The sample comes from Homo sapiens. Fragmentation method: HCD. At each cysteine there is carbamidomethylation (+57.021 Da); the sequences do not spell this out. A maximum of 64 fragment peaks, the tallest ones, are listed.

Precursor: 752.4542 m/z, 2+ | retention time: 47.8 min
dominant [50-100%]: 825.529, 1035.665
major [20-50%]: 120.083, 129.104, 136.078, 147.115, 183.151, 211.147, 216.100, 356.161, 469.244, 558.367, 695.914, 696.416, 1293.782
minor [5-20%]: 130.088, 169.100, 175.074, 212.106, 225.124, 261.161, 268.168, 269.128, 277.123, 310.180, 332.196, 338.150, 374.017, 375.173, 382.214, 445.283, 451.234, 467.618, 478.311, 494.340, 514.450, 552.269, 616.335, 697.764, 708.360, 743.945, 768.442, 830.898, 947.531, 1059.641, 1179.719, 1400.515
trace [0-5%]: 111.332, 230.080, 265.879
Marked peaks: y1 +K (147.115), y2 +N (261.161), y3 +A (332.196), y4 +L (445.283), y5 +L (558.367), y8 +PAV (825.529), y10 +PI (1035.665), y12 +GS (1179.719), y13 +N (1293.782), y14^2 +P (695.914), b2 +LP (211.147), b4 +NG (382.214), b5 +S (469.244), b11 (1059.641), y1-H2O (129.104), y1-NH3 (130.088), b5-H2O (451.234), a2 (183.151), parent-NH3^2 (743.945), int(PA) (169.100), int(PN) (212.106), int(PAV) (268.168), int(PNG) (269.128), int(PNGS) (356.161), int(PIPAV) (478.311), int(PAVLL) (494.340), y14^2 iso1 (696.416)
Putative IDs:
1. LPNGSPIPAVLLANK	99%
PTMs: none; Chemical formula: C69H118N18O19; Theoretical neutral mass: 1502.8821 Da; Precursor mass error: +7.8 ppm; Matched intensity: 75%; From protein: Ras-related protein Rab-32 (RAB32, Q13637); Observed mass: 1502.894 Da